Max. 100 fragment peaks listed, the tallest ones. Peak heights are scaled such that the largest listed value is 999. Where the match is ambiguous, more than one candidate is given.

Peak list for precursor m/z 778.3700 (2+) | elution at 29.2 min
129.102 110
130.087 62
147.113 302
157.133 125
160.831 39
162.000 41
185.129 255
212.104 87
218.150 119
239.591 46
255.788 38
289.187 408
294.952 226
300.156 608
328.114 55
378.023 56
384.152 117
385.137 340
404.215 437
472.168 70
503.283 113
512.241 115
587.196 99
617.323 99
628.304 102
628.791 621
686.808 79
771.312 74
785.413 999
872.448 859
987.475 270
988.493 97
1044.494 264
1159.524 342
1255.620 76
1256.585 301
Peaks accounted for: {"y1-H2O": 129.102, "y1-NH3": 130.087, "y1": 147.113, "a2": 157.133, "b2": 185.129, "y2": 218.150, "y3": 289.187, "b3": 300.156, "internal DPN(deam)": 328.114, "internal DPN(deam)G": 385.137, "y4": 404.215, "internal PN(deam)GDS": 472.168, "y5": 503.283, "y6": 617.323, "y13^2": 628.791, "b8": 771.312, "y8": 785.413, "y9": 872.448, "y10": 987.475, "y11": 1044.494, "y12": 1159.524, "y13": 1256.585}
Match: LADPN(deam)GDSPANVDAAK 90%
Modified residues: deamidation on N5; Monoisotopic mass: 1554.7162 Da; Precursor error: +6.0 ppm; Share of listed intensity explained: 85%; Bonds covered: 13 of 15; Organism: Homo sapiens

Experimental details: Derived from Homo sapiens. The data were collected using HCD fragmentation.